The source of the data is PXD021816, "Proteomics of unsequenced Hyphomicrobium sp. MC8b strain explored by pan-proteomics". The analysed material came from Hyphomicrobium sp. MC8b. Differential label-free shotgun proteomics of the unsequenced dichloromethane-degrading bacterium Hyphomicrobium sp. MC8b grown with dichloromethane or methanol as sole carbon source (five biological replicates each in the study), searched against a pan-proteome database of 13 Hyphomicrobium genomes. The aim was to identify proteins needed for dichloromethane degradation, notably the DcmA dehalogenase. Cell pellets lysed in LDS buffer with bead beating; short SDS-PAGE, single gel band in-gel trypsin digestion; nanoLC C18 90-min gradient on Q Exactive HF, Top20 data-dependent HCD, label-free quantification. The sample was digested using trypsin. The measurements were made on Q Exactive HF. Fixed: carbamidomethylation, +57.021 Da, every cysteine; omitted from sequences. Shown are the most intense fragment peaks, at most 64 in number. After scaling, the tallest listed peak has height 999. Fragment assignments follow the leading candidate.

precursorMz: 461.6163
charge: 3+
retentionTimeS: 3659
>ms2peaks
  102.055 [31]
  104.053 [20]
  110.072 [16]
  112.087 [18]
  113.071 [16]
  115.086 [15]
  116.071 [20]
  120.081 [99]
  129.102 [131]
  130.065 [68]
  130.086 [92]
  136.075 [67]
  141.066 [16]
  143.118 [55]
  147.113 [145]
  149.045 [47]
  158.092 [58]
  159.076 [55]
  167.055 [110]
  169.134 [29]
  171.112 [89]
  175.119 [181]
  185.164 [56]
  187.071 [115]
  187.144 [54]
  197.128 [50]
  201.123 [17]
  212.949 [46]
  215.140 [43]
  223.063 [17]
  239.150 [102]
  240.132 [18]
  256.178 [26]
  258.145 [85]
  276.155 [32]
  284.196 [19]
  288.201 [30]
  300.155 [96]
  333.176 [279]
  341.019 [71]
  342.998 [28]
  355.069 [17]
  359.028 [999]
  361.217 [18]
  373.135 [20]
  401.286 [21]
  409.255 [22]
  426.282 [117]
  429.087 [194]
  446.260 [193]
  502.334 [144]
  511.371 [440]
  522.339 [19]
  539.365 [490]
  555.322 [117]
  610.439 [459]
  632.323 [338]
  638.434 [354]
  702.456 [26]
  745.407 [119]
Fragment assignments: 102.055 [imm. E] | 112.087 [imm. R-NH3] | 129.102 [y1-H2O] | 130.086 [y1-NH3] | 147.113 [y1] | 239.150 [b2-NH3] | 256.178 [b2] | 258.145 [y2-H2O] | 276.155 [y2] | 284.196 [internal-LGL] | 300.155 [internal-IGE] | 333.176 [y3] | 409.255 [b4-NH3] | 426.282 [b4] | 446.260 [y4] | 511.371 [a5] | 522.339 [b5-NH3] | 539.365 [b5] | 610.439 [a6] | 632.323 [y6] | 638.434 [b6] | 745.407 [y7]
Call: VRLGLVIGEIGEK [99%]
Chemical formula: C62H111N17O18 | Monoisotopic mass: 1381.8293 Da | Mass error: -1.6 ppm | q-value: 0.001 | Observed mass: 1381.827 Da